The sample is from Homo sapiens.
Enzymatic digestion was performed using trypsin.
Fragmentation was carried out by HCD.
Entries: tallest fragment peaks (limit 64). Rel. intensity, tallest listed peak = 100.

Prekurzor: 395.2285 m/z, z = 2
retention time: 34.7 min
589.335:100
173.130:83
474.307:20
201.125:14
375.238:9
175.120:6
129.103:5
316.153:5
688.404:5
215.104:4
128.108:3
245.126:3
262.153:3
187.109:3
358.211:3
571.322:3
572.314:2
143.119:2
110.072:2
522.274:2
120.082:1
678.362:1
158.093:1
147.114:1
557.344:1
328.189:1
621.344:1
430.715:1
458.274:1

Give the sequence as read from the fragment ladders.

Precursor at m/z 395.2285 and 2+, hence neutral mass 788.442 Da.

y series, read from the C-terminus, starting from water plus a proton (19.018):
y1 175.120: +156.102 = R
y2 262.153: +87.033 = S
y3 375.238: +113.085 = L/I
y4 474.307: +99.069 = V
y5 589.335: +115.028 = D
y6 688.404: +99.069 = V
Taking the last y ion from MH+ leaves 101.05 = T

The b ladder begins at 1.007 (a proton) and is read from the N-terminus:
b2 201.125: +200.118 = a gap, perhaps L/I + S, or T + V
b3 316.153: +115.028 = D

The peptide assignment is TVDVLSR, for which the calculated mass is 788.439 Da. The masses do not tell L from I, so that choice is not read from the ladders.

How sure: 0.99
Peaks accounted for:
mz,ion
589.335,y(5)
173.130,a(2)
474.307,y(4)
201.125,b(2)
375.238,y(3)
175.120,y(1)
316.153,b(3)
688.404,y(6)
215.104,int(VD)
245.126,y(2)-NH3
262.153,y(2)
187.109,int(VD-CO)
358.211,y(3)-NH3
571.322,y(5)-H2O
572.314,y(5)-NH3
158.093,y(1)-NH3
328.189,int(DVL)